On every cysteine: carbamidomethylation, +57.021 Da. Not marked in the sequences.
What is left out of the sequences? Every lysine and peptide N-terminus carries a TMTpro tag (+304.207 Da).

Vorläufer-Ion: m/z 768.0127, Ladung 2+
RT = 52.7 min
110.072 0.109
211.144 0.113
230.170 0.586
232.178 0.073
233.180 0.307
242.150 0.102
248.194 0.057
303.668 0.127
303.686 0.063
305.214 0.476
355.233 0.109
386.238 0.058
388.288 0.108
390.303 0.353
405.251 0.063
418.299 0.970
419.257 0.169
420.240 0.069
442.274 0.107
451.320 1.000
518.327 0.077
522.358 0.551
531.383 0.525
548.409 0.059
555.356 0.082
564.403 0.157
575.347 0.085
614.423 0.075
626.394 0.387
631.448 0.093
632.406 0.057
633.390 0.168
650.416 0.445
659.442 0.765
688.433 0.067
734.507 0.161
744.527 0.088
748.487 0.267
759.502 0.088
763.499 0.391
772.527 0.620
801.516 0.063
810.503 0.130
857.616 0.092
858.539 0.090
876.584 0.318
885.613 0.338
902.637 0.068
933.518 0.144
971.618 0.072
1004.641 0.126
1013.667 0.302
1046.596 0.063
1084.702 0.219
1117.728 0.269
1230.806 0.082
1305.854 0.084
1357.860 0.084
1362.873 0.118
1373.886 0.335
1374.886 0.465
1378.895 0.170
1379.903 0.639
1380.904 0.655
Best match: LLQLLQAK (near certain)
Chemical formula: C59[13C]14H129N13[15N]4O17
Theoretical neutral mass: 1534.0103 Da
Error: +0.3 ppm
Bond coverage: 7 of 7
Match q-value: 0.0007
From protein: DNA repair protein RAD51 homolog 4 (RAD51D, O75771)
Precursor neutral mass: 1534.011 Da
Residues the ladder does not order: none
Fragment ions: y1 = 451.320 | y2 = 522.358 | y3 = 650.416 | y4 = 763.499 | y5 = 876.584 | y6 = 1004.641 | y7 = 1117.728 | b1 = 418.299 | b2 = 531.383 | b3 = 659.442 | b4 = 772.527 | b5 = 885.613 | b6 = 1013.667 | b7 = 1084.702 | y3-H2O = 632.406 | y3-NH3 = 633.390 | a1 = 390.303 | a3 = 631.448 | a4 = 744.527 | a5 = 857.616 | prec-NH3++ = 759.502 | LQ internal = 242.150 | LQL internal = 355.233 | cleaved tag = 305.214

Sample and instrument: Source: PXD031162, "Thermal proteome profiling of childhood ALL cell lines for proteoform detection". Sample: Homo sapiens. Sample conditions: material: cells; health: childhood B cell precursor acute lymphoblastic leukemia; extract: soluble protein after heat treatment; fraction: 56. Digestion: trypsin. Instrument and fragmentation method: Q Exactive HF, HCD.